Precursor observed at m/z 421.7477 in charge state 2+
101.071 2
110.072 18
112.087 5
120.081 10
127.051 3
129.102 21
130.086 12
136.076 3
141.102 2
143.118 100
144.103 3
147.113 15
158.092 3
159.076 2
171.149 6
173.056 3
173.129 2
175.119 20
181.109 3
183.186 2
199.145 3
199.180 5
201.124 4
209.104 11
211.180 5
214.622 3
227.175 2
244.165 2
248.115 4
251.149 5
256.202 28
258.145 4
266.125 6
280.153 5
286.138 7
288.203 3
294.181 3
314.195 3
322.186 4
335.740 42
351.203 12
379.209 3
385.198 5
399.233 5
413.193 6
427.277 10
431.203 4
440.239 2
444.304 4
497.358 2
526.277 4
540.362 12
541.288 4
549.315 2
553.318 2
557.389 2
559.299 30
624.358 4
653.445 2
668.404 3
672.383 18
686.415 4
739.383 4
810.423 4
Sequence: (+57.02)-LLHAGFK
Confidence: probable
Could also be: none
Monoisotopic mass: 841.4810 Da
Backbone bonds with an ion: 5 of 6
Peak assignments: immonium H 110.072, immonium F 120.081, y1-H2O+ 129.102, y1-NH3+ 130.086, a1+ 143.118, y1+ 147.113, internal HA-CO 181.109, internal HA 209.104, internal LH 251.149, a2+ 256.202, internal HAG 266.125, y5++ 280.153, y2+ 294.181, internal LHA 322.186, y3+ 351.203, internal LHAG 379.209, internal HAGF 413.193, b5+ 549.315, y5+ 559.299, y6+ 672.383

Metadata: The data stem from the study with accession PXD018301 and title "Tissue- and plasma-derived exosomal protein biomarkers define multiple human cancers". Species listed for the study: Homo sapiens and Mus musculus. Sample conditions: strain: 4T1 (breast cancer cell line); material: exosomes from cell culture supernatant; extract: sequential ultracentrifugation, tryptic digest. The digest was prepared with trypsin. Peptides were fragmented with HCD.